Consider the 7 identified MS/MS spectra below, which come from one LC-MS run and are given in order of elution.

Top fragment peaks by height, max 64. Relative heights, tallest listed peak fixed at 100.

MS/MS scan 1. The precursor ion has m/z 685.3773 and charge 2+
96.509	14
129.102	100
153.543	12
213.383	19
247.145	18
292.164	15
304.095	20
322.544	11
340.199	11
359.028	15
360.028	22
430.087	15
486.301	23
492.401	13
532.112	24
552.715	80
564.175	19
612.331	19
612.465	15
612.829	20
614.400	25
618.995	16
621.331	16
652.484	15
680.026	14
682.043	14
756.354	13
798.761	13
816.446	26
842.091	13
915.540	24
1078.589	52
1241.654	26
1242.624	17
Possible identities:
  KYYVSDKPNKK (confidence 0.99)
Chemical formula: C63H100N16O18
Intensity explained: 48%
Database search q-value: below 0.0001
Fragment ions:
  129.102 y1-H2O
  292.164 b2
  340.199 int KPN
  486.301 y4
  612.331 b10++
  612.829 y10-NH3++
  614.400 y5
  621.331 y10++
  756.354 b6
  816.446 y7
  915.540 y8
  1078.589 y9
  1241.654 y10

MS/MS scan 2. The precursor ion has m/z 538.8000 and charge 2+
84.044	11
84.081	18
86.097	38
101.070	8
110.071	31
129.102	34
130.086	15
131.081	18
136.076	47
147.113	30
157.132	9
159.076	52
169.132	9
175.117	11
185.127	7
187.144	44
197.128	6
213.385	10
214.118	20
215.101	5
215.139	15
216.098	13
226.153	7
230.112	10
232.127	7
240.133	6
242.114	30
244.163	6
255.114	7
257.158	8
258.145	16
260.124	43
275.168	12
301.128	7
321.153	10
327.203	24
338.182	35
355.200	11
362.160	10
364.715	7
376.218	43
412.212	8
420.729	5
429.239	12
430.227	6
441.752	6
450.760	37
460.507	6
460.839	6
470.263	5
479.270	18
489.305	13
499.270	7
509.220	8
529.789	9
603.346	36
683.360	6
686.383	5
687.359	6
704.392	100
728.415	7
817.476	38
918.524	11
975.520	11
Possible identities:
  TGTLTNITQK (confidence 0.99)
Chemical formula: C45H81N13O17
Intensity explained: 67%
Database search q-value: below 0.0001
Fragment ions:
  84.044 Q-NH3 immonium
  84.081 K-NH3 immonium
  86.097 L/I immonium
  101.070 Q immonium
  129.102 y1-H2O
  130.086 y1-NH3
  131.081 a2
  147.113 y1
  159.076 b2
  187.144 int TL-CO
  197.128 int TL-H2O
  215.139 int TL
  216.098 int TN
  230.112 int TQ
  232.127 a3
  242.114 b3-H2O
  257.158 y2-H2O
  258.145 y2-NH3
  260.124 b3
  275.168 y2
  355.200 b4-H2O
  376.218 y3
  430.227 int TLTN
  450.760 y8-H2O++
  479.270 y9-H2O++
  489.305 y4
  603.346 y5
  686.383 y6-H2O
  687.359 y6-NH3
  704.392 y6
  817.476 y7
  918.524 y8

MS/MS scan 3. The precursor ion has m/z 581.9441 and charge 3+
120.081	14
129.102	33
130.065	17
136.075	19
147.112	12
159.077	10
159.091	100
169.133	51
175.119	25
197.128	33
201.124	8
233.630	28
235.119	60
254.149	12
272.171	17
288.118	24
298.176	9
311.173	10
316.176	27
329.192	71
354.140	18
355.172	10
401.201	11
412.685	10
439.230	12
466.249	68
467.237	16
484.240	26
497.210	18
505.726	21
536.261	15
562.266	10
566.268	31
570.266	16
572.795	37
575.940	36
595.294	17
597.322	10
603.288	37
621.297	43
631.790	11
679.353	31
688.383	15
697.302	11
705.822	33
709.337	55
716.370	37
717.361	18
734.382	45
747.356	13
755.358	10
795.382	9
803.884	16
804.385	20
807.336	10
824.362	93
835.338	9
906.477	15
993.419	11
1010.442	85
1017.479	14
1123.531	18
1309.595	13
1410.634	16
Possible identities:
  HPVTGEIWDNEHGPR (confidence 0.99)
Chemical formula: C76H110N24O24
Intensity explained: 80%
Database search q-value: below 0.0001
Fragment ions:
  159.077 int TG
  159.091 W immonium
  169.133 int PV-CO
  175.119 y1
  197.128 int PV
  201.124 int VT
  233.630 y4++
  235.119 b2
  272.171 y2
  288.118 int TGE
  298.176 int PVT
  316.176 b3-H2O
  329.192 y3
  355.172 y6++
  401.201 int TGEI
  412.685 y7++
  466.249 y4
  484.240 int PVTGE
  497.210 y8-NH3++
  505.726 y8++
  536.261 y14+++
  562.266 y9++
  566.268 b10-H2O++
  575.940 parent-H2O+++
  595.294 y5
  597.322 int PVTGEI
  603.288 b6-H2O
  621.297 b6
  697.302 y12-NH3++
  705.822 y12++
  709.337 y6
  716.370 b7-H2O
  734.382 b7
  755.358 y13++
  803.884 y14++
  804.385 y14++ isotope
  807.336 y7-NH3
  824.362 y7
  993.419 y8-NH3
  1010.442 y8
  1017.479 b9-H2O
  1123.531 y9
  1309.595 y11
  1410.634 y12

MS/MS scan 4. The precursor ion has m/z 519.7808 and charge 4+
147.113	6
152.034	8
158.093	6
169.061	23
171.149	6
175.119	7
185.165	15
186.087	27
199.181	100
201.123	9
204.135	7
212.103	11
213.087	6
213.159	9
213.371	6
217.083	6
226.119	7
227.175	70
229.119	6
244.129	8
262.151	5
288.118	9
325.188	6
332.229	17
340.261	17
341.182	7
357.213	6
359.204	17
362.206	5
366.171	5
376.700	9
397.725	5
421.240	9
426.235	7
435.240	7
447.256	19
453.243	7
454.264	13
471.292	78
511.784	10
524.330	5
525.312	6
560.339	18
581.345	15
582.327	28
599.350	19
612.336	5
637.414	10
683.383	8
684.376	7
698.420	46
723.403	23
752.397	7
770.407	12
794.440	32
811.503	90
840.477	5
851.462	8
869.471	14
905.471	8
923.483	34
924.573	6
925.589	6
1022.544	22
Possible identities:
  ANPDKLASGTVVEAYLDKGK (confidence 0.99)
Chemical formula: C91H150N24O31
Intensity explained: 29%
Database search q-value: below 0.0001
Fragment ions:
  147.113 y1
  158.093 a2
  169.061 b2-NH3
  186.087 b2
  204.135 y2
  332.229 y3
  341.182 int PDK
  357.213 int DKL
  362.206 y6++
  397.725 y7++
  447.256 y4
  453.243 y8-H2O++
  454.264 int PDKL
  511.784 y9++
  560.339 y5
  612.336 int PDKLAS
  723.403 y6
  794.440 y7
  905.471 y8-H2O
  923.483 y8
  1022.544 y9
Likely also present: LLLVQPNLK, charge 2, m/z 519.34; its peaks: b2 227.175, b3 340.261, y4 471.292, y5 599.350, y6 698.420, y7 811.503

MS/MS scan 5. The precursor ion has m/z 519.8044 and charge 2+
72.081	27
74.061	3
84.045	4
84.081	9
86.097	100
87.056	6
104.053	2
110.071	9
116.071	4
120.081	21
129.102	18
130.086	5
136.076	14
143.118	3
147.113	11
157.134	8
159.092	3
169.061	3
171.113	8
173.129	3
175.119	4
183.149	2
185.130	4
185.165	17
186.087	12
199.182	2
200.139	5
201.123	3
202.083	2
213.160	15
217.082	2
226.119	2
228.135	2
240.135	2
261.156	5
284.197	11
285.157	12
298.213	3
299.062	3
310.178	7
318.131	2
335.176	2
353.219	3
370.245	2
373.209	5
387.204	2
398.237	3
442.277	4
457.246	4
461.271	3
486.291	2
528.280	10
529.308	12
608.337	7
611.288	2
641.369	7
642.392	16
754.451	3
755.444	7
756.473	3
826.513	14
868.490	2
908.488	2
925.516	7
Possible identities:
  IGNLIAFYK (confidence 0.99)
Chemical formula: C51H79N11O12
Intensity explained: 55%
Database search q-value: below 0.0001
Fragment ions:
  84.081 K-NH3 immonium
  86.097 L/I immonium
  87.056 N immonium
  120.081 F immonium
  129.102 y1-H2O
  130.086 y1-NH3
  136.076 Y immonium
  143.118 a2
  147.113 y1
  157.134 int IA-CO
  171.113 b2
  185.130 int IA
  200.139 int NL-CO
  228.135 int NL
  285.157 b3
  298.213 int LIA
  310.178 y2
  370.245 a4
  398.237 b4
  457.246 y3
  528.280 y4
  641.369 y5
  754.451 y6
  868.490 y7
  908.488 y8-NH3
  925.516 y8

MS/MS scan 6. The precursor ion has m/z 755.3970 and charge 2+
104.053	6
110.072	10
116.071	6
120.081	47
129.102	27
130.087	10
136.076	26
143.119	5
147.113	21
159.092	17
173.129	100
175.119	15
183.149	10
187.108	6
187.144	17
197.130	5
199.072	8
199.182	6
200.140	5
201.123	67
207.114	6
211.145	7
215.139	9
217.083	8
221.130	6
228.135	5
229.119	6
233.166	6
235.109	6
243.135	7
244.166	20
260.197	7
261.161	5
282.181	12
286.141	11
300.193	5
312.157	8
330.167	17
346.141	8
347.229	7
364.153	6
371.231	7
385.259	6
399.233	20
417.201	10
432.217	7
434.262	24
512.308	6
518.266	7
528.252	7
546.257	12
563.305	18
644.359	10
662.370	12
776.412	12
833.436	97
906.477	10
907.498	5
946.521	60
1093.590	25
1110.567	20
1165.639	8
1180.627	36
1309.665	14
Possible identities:
  SLESFLGNVESSLK (confidence 0.99)
Chemical formula: C66H108N16O24
Intensity explained: 70%
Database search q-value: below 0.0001
Fragment ions:
  120.081 F immonium
  129.102 y1-H2O
  130.087 y1-NH3
  147.113 y1
  173.129 a2
  199.072 int ES-H2O
  201.123 b2
  207.114 int SF-CO
  215.139 int LE-CO
  217.083 int ES
  229.119 int VE
  233.166 int FL-CO
  235.109 int SF
  243.135 int LE
  260.197 y2
  261.161 int FL
  312.157 b3-H2O
  330.167 b3
  346.141 int ESF-H2O
  347.229 y3
  364.153 int ESF
  417.201 b4
  434.262 y4
  546.257 b5-H2O
  563.305 y5
  644.359 y6-H2O
  662.370 y6
  776.412 y7
  833.436 y8
  946.521 y9
  1093.590 y10
  1180.627 y11
  1309.665 y12

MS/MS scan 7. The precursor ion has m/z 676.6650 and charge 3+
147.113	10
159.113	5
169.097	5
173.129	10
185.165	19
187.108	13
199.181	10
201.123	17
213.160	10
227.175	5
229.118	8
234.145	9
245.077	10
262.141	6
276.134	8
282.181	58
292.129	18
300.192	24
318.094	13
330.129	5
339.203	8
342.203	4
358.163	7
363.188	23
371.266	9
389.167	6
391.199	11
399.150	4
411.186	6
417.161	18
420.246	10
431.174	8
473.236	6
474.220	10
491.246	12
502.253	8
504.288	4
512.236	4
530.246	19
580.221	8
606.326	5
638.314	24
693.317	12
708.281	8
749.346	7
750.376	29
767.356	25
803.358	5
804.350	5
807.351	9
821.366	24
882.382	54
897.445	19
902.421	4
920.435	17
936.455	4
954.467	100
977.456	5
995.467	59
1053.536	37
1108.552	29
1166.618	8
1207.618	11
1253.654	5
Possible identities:
  ISDDVYQVLLDEFQTDK (confidence 0.99)
Chemical formula: C90H138N20O33
Intensity explained: 57%
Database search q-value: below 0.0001
Fragment ions:
  147.113 y1
  173.129 a2
  185.165 int VL-CO
  199.181 int LL-CO
  201.123 b2
  213.160 int VL
  227.175 int LL
  229.118 int LD
  245.077 int DE
  262.141 y2
  276.134 int FQ
  292.129 int YQ
  318.094 int SDD
  330.129 int DDV
  342.203 int LLD
  358.163 int LDE
  363.188 y3
  391.199 int VYQ
  417.161 int SDDV
  431.174 b4
  473.236 y4-H2O
  474.220 y4-NH3
  491.246 y4
  502.253 a5
  512.236 b5-H2O
  530.246 b5
  638.314 y5
  749.346 y6-H2O
  767.356 y6
  803.358 b7-H2O
  821.366 b7
  882.382 y7
  902.421 b8-H2O
  920.435 b8
  977.456 y8-H2O
  995.467 y8
  1108.552 y9
  1207.618 y10
Likely also present: VSLVGFGSWSVSK, charge 2, m/z 676.86; its peaks: b2 187.108, y2 234.145, b3 300.192, y4 420.246, y5 606.326, y7 750.376, y8 897.445, y9 954.467, y10 1053.536, y11 1166.618, y12 1253.654

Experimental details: In terms of species, the sample is from Maribacter sp. MAR_2009_72. Conditions of this sample: strain: MAR_2009_72 (DSM 29384); material: cells; medium: HaHa_100V with 0.3 g/L casamino acids; treatment: galactose; dose: 2 g/L; time: harvest at OD600 0.25. Cleavage enzyme: trypsin. Fragmentation was carried out by HCD, with Q Exactive HF as the instrument.